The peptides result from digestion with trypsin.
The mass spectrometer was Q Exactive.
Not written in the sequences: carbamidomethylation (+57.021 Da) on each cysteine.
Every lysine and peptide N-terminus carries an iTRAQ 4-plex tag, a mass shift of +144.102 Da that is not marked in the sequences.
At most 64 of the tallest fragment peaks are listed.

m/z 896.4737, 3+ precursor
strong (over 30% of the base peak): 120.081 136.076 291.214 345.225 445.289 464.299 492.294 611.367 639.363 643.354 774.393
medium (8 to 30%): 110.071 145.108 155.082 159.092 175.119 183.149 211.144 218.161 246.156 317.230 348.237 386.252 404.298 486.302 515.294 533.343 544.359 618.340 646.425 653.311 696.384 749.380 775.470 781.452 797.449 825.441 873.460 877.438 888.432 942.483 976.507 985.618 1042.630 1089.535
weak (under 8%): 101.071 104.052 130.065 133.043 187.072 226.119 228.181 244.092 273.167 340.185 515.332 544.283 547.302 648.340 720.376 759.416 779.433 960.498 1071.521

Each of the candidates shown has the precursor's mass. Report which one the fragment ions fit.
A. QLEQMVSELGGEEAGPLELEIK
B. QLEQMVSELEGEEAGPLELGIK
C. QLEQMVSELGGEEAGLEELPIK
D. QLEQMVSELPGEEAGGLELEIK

The answer is A.

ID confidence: very strong
Peaks accounted for: {"101.071": "imm. Q", "104.052": "imm. M", "145.108": "tag ion", "226.119": "int. AGP", "244.092": "int. GGE", "273.167": "b1", "291.214": "y1", "340.185": "int. PLE", "386.252": "b2", "404.298": "y2", "515.294": "b3", "515.332": "y3-H2O", "533.343": "y3", "643.354": "b4", "646.425": "y4", "774.393": "b5", "775.470": "y5", "873.460": "b6", "942.483": "b7-H2O", "960.498": "b7", "985.618": "y7", "1042.630": "y8", "1071.521": "b8-H2O", "1089.535": "b8"}